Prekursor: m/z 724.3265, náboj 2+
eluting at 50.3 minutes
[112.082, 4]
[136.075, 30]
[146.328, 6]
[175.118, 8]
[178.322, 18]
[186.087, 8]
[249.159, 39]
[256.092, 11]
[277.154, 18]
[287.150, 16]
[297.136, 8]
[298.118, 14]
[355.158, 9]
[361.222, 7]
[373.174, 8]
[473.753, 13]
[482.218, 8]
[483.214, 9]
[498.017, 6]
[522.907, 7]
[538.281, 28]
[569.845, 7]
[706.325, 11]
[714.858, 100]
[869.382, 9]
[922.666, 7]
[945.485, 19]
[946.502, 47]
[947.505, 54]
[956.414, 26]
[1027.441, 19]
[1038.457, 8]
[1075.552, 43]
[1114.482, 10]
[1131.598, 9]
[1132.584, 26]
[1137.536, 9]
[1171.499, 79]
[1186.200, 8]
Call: YLGSASYDETWR (prob. 99%)
Calculated mass: 1446.6416 Da
Observed mass: 1446.638 Da
Stretches of unproven order: Y1-L2, D8-W11
Interpreted peaks:
175.118: y1
706.325: y5
869.382: y6
956.414: y7
1027.441: y8
1114.482: y9
1171.499: y10
277.154: b2
249.159: a2
136.075: imm(Y)

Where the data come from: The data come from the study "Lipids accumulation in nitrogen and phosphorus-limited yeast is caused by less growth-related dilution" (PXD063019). Species in the dataset: Yarrowia lipolytica and Rhodotorula toruloides. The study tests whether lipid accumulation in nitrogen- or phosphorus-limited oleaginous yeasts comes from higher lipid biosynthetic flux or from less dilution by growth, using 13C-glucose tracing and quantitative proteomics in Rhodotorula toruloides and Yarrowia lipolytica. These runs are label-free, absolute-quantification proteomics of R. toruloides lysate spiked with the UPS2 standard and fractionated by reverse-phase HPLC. Experimental condition: strain: IFO0880; material: cells; method: label-free data-dependent acquisition, Orbitrap Fusion Lumos. Cleavage enzyme: trypsin. The fragmentation method was HCD.